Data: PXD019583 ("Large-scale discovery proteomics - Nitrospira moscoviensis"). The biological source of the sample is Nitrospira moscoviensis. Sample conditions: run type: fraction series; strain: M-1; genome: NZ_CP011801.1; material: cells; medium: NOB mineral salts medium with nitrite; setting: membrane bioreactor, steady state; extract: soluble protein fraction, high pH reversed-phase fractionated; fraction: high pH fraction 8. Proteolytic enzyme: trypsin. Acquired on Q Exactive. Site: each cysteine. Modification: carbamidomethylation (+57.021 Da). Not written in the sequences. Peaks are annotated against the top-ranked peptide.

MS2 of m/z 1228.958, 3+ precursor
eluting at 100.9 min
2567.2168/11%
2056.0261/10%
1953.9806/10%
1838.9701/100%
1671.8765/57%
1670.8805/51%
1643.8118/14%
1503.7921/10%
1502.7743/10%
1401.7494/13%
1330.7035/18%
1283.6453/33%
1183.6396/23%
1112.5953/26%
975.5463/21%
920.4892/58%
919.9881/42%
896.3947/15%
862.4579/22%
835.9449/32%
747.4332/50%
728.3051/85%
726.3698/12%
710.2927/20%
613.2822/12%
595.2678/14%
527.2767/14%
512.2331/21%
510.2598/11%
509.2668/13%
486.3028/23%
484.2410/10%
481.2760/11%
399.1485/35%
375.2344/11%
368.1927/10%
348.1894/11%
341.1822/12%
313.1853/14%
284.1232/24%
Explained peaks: 284.1232 -> PAD internal | 313.1853 -> QAI internal | 341.1822 -> b4-H2O | 348.1894 -> AIY internal | 375.2344 -> y3 | 399.1485 -> PADD internal | 509.2668 -> PAPATA internal | 512.2331 -> PADDL internal | 527.2767 -> b6-H2O | 613.2822 -> PADDLT internal | 726.3698 -> b8-H2O | 747.4332 -> y7 | 835.9449 -> y16^2 | 862.4579 -> y8 | 919.9881 -> y18^2 | 920.4892 -> y18^2+i | 975.5463 -> y9 | 1112.5953 -> y10 | 1183.6396 -> y11 | 1283.6453 -> y25^2 | 1330.7035 -> y12 | 1401.7494 -> y13 | 1502.7743 -> y14 | 1670.8805 -> y16 | 1671.8765 -> y16+i | 1838.9701 -> y18 | 1953.9806 -> y19
Top hit: GSITSVQAIYVPADDLTDPAPATAFAHLDATTVLSR 0.90
Monoisotopic mass: 3683.8683 Da
Cleavages seen: 13 of 35
Measured neutral mass: 3683.852 Da
Order not shown by the fragments: G1-V11, P12-T17, P19-A20, P21-A22, A30-V33, L34-R36